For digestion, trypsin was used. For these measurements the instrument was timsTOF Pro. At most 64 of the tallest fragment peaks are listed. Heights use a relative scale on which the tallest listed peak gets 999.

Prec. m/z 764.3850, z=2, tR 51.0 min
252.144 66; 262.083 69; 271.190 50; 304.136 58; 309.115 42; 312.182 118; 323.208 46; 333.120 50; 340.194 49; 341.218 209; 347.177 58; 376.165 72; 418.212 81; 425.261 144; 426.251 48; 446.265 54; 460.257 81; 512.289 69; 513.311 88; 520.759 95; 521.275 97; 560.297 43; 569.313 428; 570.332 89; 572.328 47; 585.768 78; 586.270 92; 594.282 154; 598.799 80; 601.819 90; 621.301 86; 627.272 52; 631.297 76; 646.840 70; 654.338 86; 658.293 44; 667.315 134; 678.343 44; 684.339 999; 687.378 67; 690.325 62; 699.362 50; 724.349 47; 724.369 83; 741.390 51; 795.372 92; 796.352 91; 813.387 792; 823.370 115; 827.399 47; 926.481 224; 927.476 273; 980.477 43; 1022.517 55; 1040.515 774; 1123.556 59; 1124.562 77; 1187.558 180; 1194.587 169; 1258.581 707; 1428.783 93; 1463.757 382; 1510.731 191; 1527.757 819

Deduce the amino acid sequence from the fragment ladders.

Charge 2+ and m/z 764.3850 put the neutral mass of the precursor at 1526.755 Da.

Take water plus a proton (19.018) as the start and read the y series from the C-terminus:
y2 312.182: +293.164 = a gap that could be H + R
y3 425.261: +113.079 = L/I
y4 512.289: +87.028 = S
y5 569.313: +57.024 = G
y6 684.339: +115.026 = D
y7 813.387: +129.048 = E
y8 926.481: +113.094 = L/I
y9 1040.515: +114.034 = N
y10 1187.558: +147.043 = M(+15.99)
y11 1258.581: +71.023 = A
From the last y ion to the intact peptide (MH+): 269.18 = a gap that could be L/I + R

Sequence with mass gaps: [269.18]AM[+15.9949]NLEDGSL[293.164]. Any L could be I.

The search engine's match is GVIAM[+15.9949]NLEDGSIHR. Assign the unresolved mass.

269.18 = GVI (calculated 269.174)
293.164 = HR (calculated 293.160)
Its calculated mass is 1526.751 Da, and the precursor gives 1526.755.

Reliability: 0.99
Annotated peaks:
| m/z | ion |
|---|---|
| 312.182 | y2 |
| 425.261 | y3 |
| 512.289 | y4 |
| 569.313 | y5 |
| 684.339 | y6 |
| 813.387 | y7 |
| 926.481 | y8 |
| 1040.515 | y9 |
| 520.759 | y9++ |
| 1187.558 | y10 |
| 594.282 | y10++ |
| 1258.581 | y11 |
| 341.218 | b4 |
| 667.315 | y6-NH3 |
| 795.372 | y7-H2O |
| 796.352 | y7-NH3 |
| 1022.517 | y9-H2O |
| 1123.556 | y10-CH4SO |
| 585.768 | y10-NH3++ |
| 1194.587 | y11-CH4SO |
| 323.208 | b4-H2O |
| 827.399 | b8-NH3 |
| 1527.757 | p |
| 262.083 | int. M[+15.9949]N |
| 333.120 | int. AM[+15.9949]N |
| 586.270 | y10-NH3++ isotope |
| 1124.562 | y10-CH4SO isotope |